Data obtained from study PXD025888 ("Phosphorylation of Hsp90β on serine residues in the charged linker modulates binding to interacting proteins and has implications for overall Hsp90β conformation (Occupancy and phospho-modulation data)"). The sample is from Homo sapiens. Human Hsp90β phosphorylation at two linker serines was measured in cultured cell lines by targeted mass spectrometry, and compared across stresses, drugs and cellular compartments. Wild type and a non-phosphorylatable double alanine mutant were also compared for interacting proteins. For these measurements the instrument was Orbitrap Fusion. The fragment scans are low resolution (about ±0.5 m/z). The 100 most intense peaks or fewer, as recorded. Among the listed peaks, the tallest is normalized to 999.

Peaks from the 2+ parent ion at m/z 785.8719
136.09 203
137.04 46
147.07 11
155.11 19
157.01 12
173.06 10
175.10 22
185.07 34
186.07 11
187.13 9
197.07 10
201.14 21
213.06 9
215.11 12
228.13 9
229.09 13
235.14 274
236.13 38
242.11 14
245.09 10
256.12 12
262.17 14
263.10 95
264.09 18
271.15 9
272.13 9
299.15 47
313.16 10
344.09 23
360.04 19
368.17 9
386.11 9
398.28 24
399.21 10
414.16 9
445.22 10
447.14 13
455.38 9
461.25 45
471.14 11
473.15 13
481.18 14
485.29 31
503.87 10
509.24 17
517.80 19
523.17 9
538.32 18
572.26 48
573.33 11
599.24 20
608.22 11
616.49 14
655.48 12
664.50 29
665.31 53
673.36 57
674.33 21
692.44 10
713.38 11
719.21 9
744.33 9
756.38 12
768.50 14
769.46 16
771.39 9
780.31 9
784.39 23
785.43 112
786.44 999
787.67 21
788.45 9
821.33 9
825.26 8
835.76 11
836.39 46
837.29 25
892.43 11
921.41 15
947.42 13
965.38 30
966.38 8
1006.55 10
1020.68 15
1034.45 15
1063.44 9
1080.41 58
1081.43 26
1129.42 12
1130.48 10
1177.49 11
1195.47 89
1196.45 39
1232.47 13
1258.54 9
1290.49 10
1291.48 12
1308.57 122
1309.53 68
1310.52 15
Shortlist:
- YVLDDEYTSSVGSK(+8) | 99%
Calculated mass: 1569.7290 Da; Explained intensity: 34%; Protein: Tyrosine-protein kinase BTK (BTK, Q06187); Position in protein: 545-558; Protein's organism: Homo sapiens; Neutral mass: 1569.729 Da
Peak assignments:
ion	m/z
a2	235.14
y12	1308.57
b2	263.10
y11	1195.47
y12+i	1309.53
y10	1080.41
y7	673.36
y6	572.26
y3	299.15
y8	836.39
y11+i	1196.45
y5	485.29
y9	965.38
y10+i	1081.43
y8+i	837.29
y4	398.28
y7+i	674.33
y1	155.11
y2	242.11
y9-H2O	947.42
b4-H2O	473.15
y11-H2O	1177.49
y6+i	573.33
y12-H2O	1290.49
b2-H2O	245.09
y10-NH3	1063.44
y9+i	966.38